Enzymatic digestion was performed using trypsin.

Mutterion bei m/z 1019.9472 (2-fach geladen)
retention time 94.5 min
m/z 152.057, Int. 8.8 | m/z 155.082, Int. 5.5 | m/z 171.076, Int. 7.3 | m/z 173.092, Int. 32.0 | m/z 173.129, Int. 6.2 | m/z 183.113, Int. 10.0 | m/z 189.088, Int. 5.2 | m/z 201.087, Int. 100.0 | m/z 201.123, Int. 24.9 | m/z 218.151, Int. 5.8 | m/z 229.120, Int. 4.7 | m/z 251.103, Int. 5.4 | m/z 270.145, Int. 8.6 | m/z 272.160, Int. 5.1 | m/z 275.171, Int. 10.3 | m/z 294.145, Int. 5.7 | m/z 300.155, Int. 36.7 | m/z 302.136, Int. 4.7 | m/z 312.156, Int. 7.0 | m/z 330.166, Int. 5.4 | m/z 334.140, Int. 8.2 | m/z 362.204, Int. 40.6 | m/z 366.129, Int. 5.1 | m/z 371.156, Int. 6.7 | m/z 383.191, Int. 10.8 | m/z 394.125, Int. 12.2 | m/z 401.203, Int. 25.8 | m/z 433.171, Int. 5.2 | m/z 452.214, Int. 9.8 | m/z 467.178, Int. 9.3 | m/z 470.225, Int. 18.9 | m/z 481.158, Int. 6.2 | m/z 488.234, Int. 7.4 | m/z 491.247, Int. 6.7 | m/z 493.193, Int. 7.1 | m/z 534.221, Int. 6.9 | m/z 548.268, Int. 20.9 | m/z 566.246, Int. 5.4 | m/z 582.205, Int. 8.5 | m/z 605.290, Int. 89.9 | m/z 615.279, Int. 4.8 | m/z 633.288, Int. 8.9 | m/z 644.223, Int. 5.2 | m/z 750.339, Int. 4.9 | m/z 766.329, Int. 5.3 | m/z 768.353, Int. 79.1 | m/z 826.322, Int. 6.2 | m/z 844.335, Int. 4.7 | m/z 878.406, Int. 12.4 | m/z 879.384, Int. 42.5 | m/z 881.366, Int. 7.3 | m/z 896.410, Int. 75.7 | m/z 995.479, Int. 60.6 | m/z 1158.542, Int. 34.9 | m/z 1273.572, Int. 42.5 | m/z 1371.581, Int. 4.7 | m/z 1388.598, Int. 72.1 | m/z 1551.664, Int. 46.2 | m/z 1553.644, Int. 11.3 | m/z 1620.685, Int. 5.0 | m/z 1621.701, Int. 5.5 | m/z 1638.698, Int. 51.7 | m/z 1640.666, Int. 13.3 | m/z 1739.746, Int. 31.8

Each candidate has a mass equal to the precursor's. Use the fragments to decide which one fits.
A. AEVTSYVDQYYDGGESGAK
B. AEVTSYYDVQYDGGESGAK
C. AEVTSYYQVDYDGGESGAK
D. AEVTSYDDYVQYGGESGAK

AEVTSYDDYVQYGGESGAK (D). Matches (b and y ions) = 14 for A, 14 for B, 14 for C and 20 for D.

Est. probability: 99%
Explained peaks: y(2) (218.151), y(3) (275.171), y(4) (362.204), y(5) (491.247), y(6) (548.268), y(7) (605.290), y(8) (768.353), y(9) (896.410), y(10) (995.479), y(11) (1158.542), y(12) (1273.572), y(13) (1388.598), y(14) (1551.664), y(15) (1638.698), y(16) (1739.746), b(2) (201.087), b(3) (300.155), b(4) (401.203), b(5) (488.234), b(7) (766.329), y(2)-NH3 (201.123), y(8)-H2O (750.339), y(9)-H2O (878.406), y(9)-NH3 (879.384), y(13)-NH3 (1371.581), y(15)-H2O (1620.685), b(4)-H2O (383.191), b(5)-H2O (470.225), b(6)-H2O (633.288), a(2) (173.092), a(3) (272.160), TS-H2O internal (171.076), TS internal (189.088), EV internal (229.120), SY internal (251.103), EVT-H2O internal (312.156), EVT internal (330.166), SYD internal (366.129), YDD internal (394.125), TSYD internal (467.178), SYDD internal (481.158), DDYV internal (493.193), y(15)-H2O 13C (1621.701)